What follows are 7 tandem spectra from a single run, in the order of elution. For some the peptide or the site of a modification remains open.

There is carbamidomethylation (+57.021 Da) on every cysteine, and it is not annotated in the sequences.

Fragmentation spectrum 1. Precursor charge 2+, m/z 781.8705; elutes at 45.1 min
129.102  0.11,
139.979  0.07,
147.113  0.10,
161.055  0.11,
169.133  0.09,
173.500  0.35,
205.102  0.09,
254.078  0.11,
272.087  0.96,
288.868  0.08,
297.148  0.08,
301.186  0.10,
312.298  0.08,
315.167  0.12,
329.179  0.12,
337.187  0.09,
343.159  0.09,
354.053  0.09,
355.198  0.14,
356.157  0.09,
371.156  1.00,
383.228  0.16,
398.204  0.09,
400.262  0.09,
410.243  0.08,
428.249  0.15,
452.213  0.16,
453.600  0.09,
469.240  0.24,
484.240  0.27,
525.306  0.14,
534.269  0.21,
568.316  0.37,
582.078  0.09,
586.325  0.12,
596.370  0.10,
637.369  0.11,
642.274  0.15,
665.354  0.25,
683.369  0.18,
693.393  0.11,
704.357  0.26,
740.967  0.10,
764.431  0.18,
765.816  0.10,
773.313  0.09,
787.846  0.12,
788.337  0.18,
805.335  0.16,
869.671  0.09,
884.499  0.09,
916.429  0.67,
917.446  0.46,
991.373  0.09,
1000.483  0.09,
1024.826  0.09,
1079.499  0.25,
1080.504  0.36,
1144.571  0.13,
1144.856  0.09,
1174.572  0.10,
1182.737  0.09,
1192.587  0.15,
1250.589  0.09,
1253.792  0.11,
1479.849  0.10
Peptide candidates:
1. [+27.9949]-DQVIYPDGKEDQK [fair]
Fragment ions: y1-H2O 129.102 | y1 147.113 | b2-H2O 254.078 | b2 272.087 | internal GKE 315.167 | a3 343.159 | b3 371.156 | internal PDGK 398.204 | b4 484.240 | internal PDGKED 642.274 | y6 704.357 | y8 916.429 | y9 1079.499 | y10-H2O 1174.572 | y10 1192.587

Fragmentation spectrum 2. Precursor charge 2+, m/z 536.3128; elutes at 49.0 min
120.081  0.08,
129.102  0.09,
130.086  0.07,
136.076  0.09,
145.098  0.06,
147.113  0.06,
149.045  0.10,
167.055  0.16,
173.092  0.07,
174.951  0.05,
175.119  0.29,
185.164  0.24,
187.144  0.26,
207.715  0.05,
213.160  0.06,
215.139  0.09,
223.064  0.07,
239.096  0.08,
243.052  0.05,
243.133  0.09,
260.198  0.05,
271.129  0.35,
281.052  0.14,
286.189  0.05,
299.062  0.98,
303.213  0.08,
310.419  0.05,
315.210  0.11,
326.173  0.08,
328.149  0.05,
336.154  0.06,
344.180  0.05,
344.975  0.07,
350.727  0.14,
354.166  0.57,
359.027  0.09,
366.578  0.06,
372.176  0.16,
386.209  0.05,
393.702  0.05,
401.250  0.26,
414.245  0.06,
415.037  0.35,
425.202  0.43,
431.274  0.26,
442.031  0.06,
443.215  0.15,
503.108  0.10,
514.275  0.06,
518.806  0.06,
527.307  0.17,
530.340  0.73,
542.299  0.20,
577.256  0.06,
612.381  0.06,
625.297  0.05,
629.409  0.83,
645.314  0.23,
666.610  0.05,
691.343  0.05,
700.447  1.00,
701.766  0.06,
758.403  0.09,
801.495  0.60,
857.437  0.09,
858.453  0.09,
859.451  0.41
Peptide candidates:
1. [+27.9949]-ELTAVVQKR [good]
Fragment ions: internal TA-CO 145.098 | internal TA 173.092 | y1 175.119 | internal LT-CO 187.144 | internal LT 215.139 | a2 243.133 | b2 271.129 | y2-NH3 286.189 | y2 303.213 | y5(2+) 315.210 | a3 344.180 | y6(2+) 350.727 | b3-H2O 354.166 | b3 372.176 | y7(2+) 401.250 | y3-NH3 414.245 | b4-H2O 425.202 | y3 431.274 | b4 443.215 | prec-H2O(2+) 527.307 | y4 530.340 | y5-NH3 612.381 | y5 629.409 | y6 700.447 | y7 801.495

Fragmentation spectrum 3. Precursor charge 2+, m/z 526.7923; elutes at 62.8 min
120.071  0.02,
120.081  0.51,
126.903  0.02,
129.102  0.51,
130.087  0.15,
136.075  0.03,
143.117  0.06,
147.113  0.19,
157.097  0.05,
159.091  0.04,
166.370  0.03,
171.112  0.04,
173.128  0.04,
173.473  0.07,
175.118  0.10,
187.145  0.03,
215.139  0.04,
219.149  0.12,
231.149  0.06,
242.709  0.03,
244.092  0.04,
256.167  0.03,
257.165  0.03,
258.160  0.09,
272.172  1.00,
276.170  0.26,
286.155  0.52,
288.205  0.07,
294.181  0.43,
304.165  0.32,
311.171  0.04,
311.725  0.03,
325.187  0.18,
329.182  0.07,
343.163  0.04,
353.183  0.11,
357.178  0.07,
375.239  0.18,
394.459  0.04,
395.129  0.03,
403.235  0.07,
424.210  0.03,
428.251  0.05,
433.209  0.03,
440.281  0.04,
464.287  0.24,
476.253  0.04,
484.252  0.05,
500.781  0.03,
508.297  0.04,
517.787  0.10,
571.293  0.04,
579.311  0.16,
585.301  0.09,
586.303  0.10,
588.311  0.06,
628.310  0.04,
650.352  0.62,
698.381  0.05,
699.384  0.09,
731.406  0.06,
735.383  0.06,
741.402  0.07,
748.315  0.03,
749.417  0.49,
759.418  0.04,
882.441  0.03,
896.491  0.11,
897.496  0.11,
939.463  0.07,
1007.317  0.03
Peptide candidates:
1. [+27.9949]-KFVADGIFK [fair]
2. K[+27.9949]FVADGIFK [speculative]
These differ only in where the modification sits.
Fragment ions (first sequence): immonium F 120.081 | a1 129.102 | y1-NH3 130.087 | internal VA-CO 143.117 | y1 147.113 | b1 157.097 | internal VA 171.112 | internal ADG 244.092 | a2 276.170 | b2-H2O 286.155 | y2 294.181 | b2 304.165 | internal VADG 343.163 | internal ADGI 357.178 | a3 375.239 | b3 403.235 | internal FVAD 433.209 | y4 464.287 | prec-H2O(2+) 517.787 | b5-H2O 571.293 | y5 579.311 | b6-H2O 628.310 | y6 650.352 | y7-H2O 731.406 | b7-H2O 741.402 | y7 749.417 | y8 896.491 | y8 iso1 897.496

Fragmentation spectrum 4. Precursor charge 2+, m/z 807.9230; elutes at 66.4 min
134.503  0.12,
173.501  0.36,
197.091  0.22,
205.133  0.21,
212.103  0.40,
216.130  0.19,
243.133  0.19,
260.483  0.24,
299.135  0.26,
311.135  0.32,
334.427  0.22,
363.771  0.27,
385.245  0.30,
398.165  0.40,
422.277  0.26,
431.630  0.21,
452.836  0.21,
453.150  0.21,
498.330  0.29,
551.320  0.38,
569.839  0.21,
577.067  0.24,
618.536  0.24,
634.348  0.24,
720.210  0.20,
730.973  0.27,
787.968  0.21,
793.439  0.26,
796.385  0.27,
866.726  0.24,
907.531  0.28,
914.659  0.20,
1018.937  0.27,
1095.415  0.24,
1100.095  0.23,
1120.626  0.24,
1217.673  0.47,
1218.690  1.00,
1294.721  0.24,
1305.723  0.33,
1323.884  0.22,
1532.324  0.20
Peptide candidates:
1. [+27.9949]-APNSPDVLEIEFKK [good]
Fragment ions: b2 197.091 | internal PNS 299.135 | b3 311.135 | b4 398.165 | y3 422.277 | y4 551.320 | y6 793.439 | y9 1120.626 | y10 1217.673

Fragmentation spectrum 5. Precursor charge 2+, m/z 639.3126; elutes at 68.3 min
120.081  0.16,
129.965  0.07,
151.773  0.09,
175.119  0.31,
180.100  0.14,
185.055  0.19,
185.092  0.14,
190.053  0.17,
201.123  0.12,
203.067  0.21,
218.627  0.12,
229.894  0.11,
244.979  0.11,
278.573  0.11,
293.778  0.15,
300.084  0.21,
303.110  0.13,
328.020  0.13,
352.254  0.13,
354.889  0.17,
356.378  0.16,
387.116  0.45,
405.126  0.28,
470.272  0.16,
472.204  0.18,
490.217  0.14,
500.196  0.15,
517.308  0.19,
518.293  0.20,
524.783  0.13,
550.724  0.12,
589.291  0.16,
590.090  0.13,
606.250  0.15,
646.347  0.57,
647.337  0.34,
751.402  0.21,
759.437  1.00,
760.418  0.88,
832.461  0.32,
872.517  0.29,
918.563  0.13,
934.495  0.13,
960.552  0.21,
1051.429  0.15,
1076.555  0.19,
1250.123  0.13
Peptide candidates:
1. DSDSILETLQ[+0.9840]R [good]
Fragment ions: y1 175.119 | b2-H2O 185.055 | b2 203.067 | b3-H2O 300.084 | b4-H2O 387.116 | b4 405.126 | b5-H2O 500.196 | y4 518.293 | y5 647.337 | y6 760.418

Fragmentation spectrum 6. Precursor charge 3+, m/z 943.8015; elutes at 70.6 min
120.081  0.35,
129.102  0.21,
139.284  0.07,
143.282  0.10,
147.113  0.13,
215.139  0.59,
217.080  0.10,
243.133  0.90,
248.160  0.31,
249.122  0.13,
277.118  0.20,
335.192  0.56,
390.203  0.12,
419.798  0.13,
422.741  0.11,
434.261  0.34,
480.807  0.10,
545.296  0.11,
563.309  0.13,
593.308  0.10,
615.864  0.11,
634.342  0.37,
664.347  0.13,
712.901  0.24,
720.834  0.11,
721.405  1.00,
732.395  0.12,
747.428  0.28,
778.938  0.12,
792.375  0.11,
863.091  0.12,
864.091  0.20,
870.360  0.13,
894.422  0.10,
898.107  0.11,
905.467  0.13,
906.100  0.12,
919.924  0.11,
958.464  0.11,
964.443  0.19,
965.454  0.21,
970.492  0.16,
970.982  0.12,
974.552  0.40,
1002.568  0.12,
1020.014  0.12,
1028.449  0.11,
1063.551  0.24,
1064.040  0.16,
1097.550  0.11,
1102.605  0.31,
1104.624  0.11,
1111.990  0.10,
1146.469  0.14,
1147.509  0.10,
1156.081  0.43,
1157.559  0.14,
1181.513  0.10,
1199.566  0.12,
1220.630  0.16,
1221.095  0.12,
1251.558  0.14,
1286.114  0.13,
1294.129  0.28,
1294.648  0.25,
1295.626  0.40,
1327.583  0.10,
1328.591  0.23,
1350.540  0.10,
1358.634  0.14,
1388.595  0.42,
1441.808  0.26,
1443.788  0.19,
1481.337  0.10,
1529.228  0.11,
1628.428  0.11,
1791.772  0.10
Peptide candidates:
1. IEFEGQSVDFVDPNKQNLIAEVSTK plus a sodium ion in place of a proton (+21.982 Da), site not determined [good]
Fragment ions: immonium F 120.081 | y1-H2O 129.102 | y1 147.113 | a2 215.139 | b2 243.133 | y2 248.160 | internal EF-CO 249.122 | internal EF 277.118 | y3 335.192 | b3 390.203 | y4 434.261 | y5-H2O 545.296 | y5 563.309 | y11(2+) 615.864 | y6 634.342 | y13-NH3(2+) 712.901 | y13(2+) 721.405 | y7 747.428 | y23(3+) 863.091 | b16-NH3(2+) 919.924 | y17(2+) 970.492 | y9 974.552 | y18(2+) 1020.014 | y19(2+) 1063.551 | y10 1102.605 | y21(2+) 1156.081 | y23(2+) 1294.129 | b12 1388.595 | y13 1441.808

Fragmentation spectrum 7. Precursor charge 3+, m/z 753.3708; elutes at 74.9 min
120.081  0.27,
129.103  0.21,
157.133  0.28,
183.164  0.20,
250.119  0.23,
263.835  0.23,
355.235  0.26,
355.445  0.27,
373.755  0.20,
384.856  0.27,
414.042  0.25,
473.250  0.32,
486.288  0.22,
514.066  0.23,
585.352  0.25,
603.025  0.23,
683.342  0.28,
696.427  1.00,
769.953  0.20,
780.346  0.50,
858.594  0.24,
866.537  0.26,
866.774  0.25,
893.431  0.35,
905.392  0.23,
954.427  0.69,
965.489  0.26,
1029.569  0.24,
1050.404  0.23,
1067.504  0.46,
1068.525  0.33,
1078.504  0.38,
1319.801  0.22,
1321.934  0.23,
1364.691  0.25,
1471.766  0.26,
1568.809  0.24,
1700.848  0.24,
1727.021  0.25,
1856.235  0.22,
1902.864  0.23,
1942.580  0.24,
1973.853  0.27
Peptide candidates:
1. HLYTLDGGD[-18.0106]IINALCFSPNR [speculative]
2. HLYTLD[-18.0106]GGDIINALCFSPNR [speculative]
These differ only in where the modification sits.
Fragment ions (first sequence): immonium F 120.081 | y4 473.250 | b13(2+) 683.342 | y6 780.346 | y7 893.431 | b9 954.427 | b10 1067.504 | y9 1078.504

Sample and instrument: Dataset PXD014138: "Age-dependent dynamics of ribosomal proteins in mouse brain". Organism(s): Mus musculus. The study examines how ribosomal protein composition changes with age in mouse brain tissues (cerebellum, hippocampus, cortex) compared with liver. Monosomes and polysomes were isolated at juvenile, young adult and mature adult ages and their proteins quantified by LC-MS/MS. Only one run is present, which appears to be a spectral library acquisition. Ribosome-enriched fractions briefly run into 1D SDS gel, reduced (DTT), alkylated (iodoacetamide), in-gel trypsin digested; nano-LC on 500 mm x 75 µm C18 column (Ultimate 3000) with Orbitrap Fusion, DDA and DIA acquisition. Recorded for this sample: strain: CD-1 IGS. Peptides were generated by digestion with trypsin. Spectrometer: Orbitrap Fusion.